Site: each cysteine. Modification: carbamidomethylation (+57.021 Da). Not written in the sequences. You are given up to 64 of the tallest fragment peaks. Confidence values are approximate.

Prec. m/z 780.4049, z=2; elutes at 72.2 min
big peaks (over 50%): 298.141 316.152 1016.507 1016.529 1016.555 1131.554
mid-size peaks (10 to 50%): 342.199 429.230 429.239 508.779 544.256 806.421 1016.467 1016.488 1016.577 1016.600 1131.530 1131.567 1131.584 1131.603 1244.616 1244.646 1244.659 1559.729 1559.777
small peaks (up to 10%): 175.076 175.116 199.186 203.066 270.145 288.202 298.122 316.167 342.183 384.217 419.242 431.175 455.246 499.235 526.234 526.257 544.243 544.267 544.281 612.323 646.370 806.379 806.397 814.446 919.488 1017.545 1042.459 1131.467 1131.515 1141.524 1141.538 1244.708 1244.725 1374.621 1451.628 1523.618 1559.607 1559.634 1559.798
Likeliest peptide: DSILDPLCQVMLR
Assignment confidence: high
PTMs: only the fixed ones; Calculated mass: 1558.7847 Da; Precursor error: +6.7 ppm; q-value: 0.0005
Fragment matches: y1 175.116; y2 288.202; y3 419.242; y5 646.370; y6 806.397; y7 919.488; y8 1016.529; y8^2+ 508.779; y9 1131.567; y10 1244.646; b2 203.066; b3 316.152; b4 429.230; b5 544.256; b10 1141.538; b3-18 298.141; b5-18 526.257; parent 1559.777; int. ILD 342.199; int. PLCQ 499.235

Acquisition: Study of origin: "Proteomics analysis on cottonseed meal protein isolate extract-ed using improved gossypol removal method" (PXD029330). This one is from Gossypium hirsutum. Recorded for this sample: material: cottonseed meal protein isolate; treatment: gossypol removal (phosphoric acid in ethanol). The digestion used trypsin. Measurements were performed with TripleTOF 6600 as the instrument.